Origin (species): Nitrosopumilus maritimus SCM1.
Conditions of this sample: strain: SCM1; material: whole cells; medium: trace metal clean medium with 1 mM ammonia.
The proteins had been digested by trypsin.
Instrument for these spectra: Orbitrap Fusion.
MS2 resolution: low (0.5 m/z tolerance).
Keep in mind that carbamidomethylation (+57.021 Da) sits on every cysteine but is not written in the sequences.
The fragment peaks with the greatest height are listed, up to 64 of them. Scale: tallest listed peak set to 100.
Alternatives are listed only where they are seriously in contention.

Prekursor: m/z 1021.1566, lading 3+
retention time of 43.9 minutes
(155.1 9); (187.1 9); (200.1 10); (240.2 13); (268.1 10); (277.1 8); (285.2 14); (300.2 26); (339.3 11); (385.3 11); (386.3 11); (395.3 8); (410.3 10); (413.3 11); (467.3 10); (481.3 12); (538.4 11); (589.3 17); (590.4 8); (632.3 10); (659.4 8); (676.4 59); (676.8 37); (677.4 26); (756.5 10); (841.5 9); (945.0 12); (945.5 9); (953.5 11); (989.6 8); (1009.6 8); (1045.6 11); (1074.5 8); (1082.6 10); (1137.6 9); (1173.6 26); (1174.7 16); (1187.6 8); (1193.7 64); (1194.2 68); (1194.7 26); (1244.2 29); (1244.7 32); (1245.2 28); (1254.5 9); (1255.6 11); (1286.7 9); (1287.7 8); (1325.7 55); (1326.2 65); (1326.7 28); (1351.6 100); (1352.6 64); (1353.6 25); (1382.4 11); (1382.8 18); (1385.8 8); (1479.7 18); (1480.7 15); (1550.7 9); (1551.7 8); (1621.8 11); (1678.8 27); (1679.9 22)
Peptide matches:
1) NGLTSTGPLGFQPGIAAGAPGDENYSPMWR (99%)
Calculated monoisotopic mass: 3060.4400 Da; Bond coverage: 14 of 29; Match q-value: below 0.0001; Protein: DUF7482 domain-containing protein (Nmar_0730, A9A4D7); Position in protein: 350-379; Taxon: Nitrosopumilus maritimus; Measured neutral mass: 3060.448 Da
Ion assignments: {"1351.6": "y11", "1193.7": "b25^2+", "1352.6": "y11 isotope", "676.4": "y5", "1244.7": "y24^2+", "1173.6": "b12", "1479.7": "y13", "589.3": "y4", "1174.7": "b12 isotope", "1480.7": "y13 isotope", "285.2": "b3", "945.0": "y18^2+", "953.5": "y7", "1621.8": "y15", "1045.6": "b11", "756.5": "b16^2+", "268.1": "b3-NH3", "1082.6": "y8", "1550.7": "y14", "1254.5": "y10", "841.5": "b9", "155.1": "b2-NH3", "590.4": "y4 isotope", "1551.7": "y14 isotope", "659.4": "y5-NH3"}